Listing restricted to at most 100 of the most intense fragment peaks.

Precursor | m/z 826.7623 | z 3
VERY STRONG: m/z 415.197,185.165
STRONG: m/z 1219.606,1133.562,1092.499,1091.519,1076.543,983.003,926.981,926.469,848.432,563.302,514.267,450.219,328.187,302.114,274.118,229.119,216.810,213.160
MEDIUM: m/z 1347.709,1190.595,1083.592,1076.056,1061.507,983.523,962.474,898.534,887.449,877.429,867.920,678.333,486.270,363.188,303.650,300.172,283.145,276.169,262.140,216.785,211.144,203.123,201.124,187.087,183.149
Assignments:
262.140 → y2
363.188 → y3
450.219 → y4
563.302 → y5
678.333 → y6
848.432 → y8
962.474 → y9
1091.519 → y10
1219.606 → y11
1347.709 → y12
926.469 → y16(2+)
983.003 → y17(2+)
1076.056 → y18(2+)
1133.562 → y19(2+)
213.160 → b2
328.187 → b3
514.267 → b4
867.920 → y15-18(2+)
185.165 → a2
486.270 → a4
201.124 → LS internal
229.119 → ID internal
274.118 → DW-28 internal
276.169 → FK internal
300.172 → WL internal
302.114 → DW internal
415.197 → IDW internal
Best candidate: VIDWLVEEFKKENGIDLSTDK
Probability: 0.99
Error: -1.6 ppm
Observed mass: 2477.265 Da
Order not fixed by the main ion series: V1-I2, V6-F9, G14-I15, D20-K21

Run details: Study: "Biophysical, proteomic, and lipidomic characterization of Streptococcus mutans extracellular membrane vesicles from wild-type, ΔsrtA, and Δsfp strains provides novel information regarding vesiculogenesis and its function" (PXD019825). The sample material stems from Streptococcus mutans serotype C. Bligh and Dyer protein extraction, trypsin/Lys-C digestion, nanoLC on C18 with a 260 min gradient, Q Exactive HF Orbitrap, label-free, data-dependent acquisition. Sample conditions: material: cytoplasmic membrane; medium: Terleckyj defined medium; genotype: srtA deletion. The protein sample was treated with trypsin for digestion. Spectra from Q Exactive HF.